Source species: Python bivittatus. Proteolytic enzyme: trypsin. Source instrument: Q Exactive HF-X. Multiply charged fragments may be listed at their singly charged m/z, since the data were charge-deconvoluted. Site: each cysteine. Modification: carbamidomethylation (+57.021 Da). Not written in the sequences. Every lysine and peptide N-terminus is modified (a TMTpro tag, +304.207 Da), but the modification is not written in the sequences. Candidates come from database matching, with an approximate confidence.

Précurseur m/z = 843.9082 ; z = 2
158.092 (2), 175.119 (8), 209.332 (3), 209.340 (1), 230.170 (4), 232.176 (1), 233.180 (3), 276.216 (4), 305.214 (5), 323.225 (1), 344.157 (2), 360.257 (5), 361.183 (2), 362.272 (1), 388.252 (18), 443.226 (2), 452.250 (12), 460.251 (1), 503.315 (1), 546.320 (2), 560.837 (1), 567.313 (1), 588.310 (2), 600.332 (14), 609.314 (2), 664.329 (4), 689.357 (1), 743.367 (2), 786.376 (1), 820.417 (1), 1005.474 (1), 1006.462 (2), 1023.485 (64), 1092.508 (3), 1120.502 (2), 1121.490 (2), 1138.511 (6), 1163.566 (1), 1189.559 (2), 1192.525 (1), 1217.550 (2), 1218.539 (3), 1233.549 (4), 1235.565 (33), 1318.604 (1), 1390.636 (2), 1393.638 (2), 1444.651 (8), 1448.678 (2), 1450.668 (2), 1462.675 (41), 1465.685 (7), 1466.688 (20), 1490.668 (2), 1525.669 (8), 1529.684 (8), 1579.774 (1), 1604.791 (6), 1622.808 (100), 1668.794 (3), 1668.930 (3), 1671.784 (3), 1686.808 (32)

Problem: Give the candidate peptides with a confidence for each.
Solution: M[Oxidation]PN[Deamidated]GYNTQVGER
ID confidence: 0.99

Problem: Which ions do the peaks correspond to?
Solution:
y1 175.119
y3 361.183
y4 460.251
y5 588.310
y6 689.357
y9 1023.485
y10 1138.511
y11 1235.565
b1 452.250
b3 664.329
y1-NH3 158.092
y3-NH3 344.157
y4-NH3 443.226
y7-NH3 786.376
y9-H2O 1005.474
y9-NH3 1006.462
y10-H2O 1120.502
y10-NH3 1121.490
y11-H2O 1217.550
y11-NH3 1218.539
b3-CH4SO 600.332
b5-CH4SO 820.417
b8-CH4SO 1163.566
precursor 1686.808
tag ion 305.214